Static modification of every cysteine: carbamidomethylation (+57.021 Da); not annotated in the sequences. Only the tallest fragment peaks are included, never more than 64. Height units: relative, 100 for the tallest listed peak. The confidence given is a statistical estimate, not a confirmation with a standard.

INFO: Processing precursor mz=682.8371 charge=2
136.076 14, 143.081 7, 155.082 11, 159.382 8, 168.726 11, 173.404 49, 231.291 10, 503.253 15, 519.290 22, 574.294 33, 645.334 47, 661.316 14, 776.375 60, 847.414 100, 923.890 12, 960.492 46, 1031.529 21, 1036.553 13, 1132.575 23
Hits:
#1 MTTALAMAAAQER (0.99)
PTMs: none | Chemical formula: C55H97N17O19S2 | Precursor error: +0.6 ppm | Explained intensity: 68% | Backbone bonds with an ion: 8 of 12 | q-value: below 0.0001 | Protein: Malonyl-S-ACP:biotin-protein carboxyltransferase MADC (madC, A0A0D8FTA5) | Residues: 109-121 | Taxon: Ferrimicrobium acidiphilum | Order not shown by the fragments: M1-T2, A10-R13
Peak annotations:
136.076 14 [?], 143.081 7 [AA internal], 155.082 11 [?], 159.382 8 [?], 168.726 11 [?], 173.404 49 [?], 231.291 10 [?], 503.253 15 [y(4)], 519.290 22 [?], 574.294 33 [y(5)], 645.334 47 [y(6)], 661.316 14 [?], 776.375 60 [y(7)], 847.414 100 [y(8)], 923.890 12 [?], 960.492 46 [y(9)], 1031.529 21 [y(10)], 1036.553 13 [?], 1132.575 23 [y(11)]

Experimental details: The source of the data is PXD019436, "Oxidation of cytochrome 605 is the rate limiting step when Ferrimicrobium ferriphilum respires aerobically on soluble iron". The origin of the sample is Ferrimicrobium acidiphilum DSM 19497. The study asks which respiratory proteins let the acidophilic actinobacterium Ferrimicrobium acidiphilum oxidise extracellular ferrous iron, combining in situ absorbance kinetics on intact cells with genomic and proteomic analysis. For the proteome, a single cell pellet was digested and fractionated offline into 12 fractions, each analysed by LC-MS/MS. Digestion of the proteins employed trypsin. Note that the data were acquired on Orbitrap Fusion with HCD fragmentation.